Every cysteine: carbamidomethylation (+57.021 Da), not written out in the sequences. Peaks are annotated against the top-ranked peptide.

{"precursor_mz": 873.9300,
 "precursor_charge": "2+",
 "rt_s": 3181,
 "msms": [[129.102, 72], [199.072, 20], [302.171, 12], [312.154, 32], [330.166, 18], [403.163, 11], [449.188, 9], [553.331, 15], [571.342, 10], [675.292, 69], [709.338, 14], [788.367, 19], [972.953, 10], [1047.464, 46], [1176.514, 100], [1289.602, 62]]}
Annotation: 199.072 = b2-H2O, 302.171 = a3, 312.154 = b3-H2O, 330.166 = b3, 403.163 = int IEC, 449.188 = y3, 553.331 = b5-H2O, 571.342 = b5, 675.292 = y5, 709.338 = y11 2+, 788.367 = y6, 1047.464 = y8, 1176.514 = y9, 1289.602 = y10
Sequence: (ac)-SSIKIECVLPENCR
How sure: 99%
Other candidates: -
Precursor error: +0.8 ppm
Backbone bonds with an ion: 7 of 13
Source protein: Regucalcin (RGN, Q15493)
Species: Homo sapiens
Observed mass: 1745.845 Da
Residues the ladder does not order: S1-I3, C7-V8, P10-E11, N12-R14

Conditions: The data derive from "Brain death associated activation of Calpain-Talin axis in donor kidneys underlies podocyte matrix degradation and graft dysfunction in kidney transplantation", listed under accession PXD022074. Organism(s): Homo sapiens. Conditions of this sample: run type: fraction series; material: kidney cortex biopsy, pooled; fraction: gel slice 16. Digestion enzyme: trypsin. The experiment used Q Exactive HF as its mass spectrometer.